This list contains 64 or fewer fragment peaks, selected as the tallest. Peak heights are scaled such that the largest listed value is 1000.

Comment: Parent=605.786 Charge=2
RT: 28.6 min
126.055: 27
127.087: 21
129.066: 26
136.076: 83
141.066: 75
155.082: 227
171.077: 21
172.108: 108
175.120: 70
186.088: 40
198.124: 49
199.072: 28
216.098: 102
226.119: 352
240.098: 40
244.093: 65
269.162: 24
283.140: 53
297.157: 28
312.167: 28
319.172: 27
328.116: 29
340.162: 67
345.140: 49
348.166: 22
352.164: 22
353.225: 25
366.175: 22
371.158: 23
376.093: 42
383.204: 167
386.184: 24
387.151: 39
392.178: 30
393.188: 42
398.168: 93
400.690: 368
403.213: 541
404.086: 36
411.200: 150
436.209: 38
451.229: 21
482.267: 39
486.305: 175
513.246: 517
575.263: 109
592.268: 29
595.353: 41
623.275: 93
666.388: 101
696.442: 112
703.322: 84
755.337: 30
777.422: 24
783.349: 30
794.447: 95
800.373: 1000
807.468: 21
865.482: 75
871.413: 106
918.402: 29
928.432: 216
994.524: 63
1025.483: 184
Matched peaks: y1 +R at 175.120; y3 +PM at 403.213; y5 +GD at 575.263; y6 +Q at 703.322; y6²⁺ at 352.164; y7 +P at 800.373; y7²⁺ at 400.690; y8 +A at 871.413; y8²⁺ at 436.209; y9 +G at 928.432; y10 +P at 1025.483; y10²⁺ at 513.246; b3 +GGA at 186.088; b4 +P at 283.140; b5 +G at 340.162; b6 +A at 411.200; y3-NH3 at 386.184; y7-NH3 at 783.349; y7-NH3²⁺ at 392.178; b6-H2O at 393.188; a5 at 312.167; a6 at 383.204; internal PG-CO at 127.087; internal GA at 129.066; internal PG at 155.082; internal PQ-CO at 198.124; internal PQ at 226.119; internal APQ at 297.157; internal PQGD at 398.168; internal PGAPQ at 451.229
Likeliest peptide: GGAPGAPQGDPMR, confident, 99%
Elemental formula: C49H79N17O17S
Explained intensity: 72%
From protein: E3 ubiquitin-protein ligase RNF26 (RNF26, Q9BY78)
Precursor neutral mass: 1209.557 Da

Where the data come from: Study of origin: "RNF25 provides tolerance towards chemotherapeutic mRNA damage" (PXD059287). The sample derives from Homo sapiens. The study asks how cells tolerate RNA damage caused by the chemotherapeutic nucleoside analogue azacytidine, and identifies RNF25 as a resistance factor and GCN1/GCN2 as mediators of the integrated stress response. Triple-SILAC-labelled HAP1 cells of different genotypes (control AAVS, RNF25, GCN1 or GCN2 knockout) were treated with cytidine or azacytidine for 4 hours. Labels were pooled, and ubiquitylome (diGly) and phosphoproteome enrichments were analysed. Conditions of this sample: strain: HAP1; material: cells; dose: 5 µM; time: 4 hours; extract: diGly (ubiquitin remnant) peptide enrichment. Peptides were generated by digestion with trypsin. Run on Q Exactive Plus, fragmented with HCD.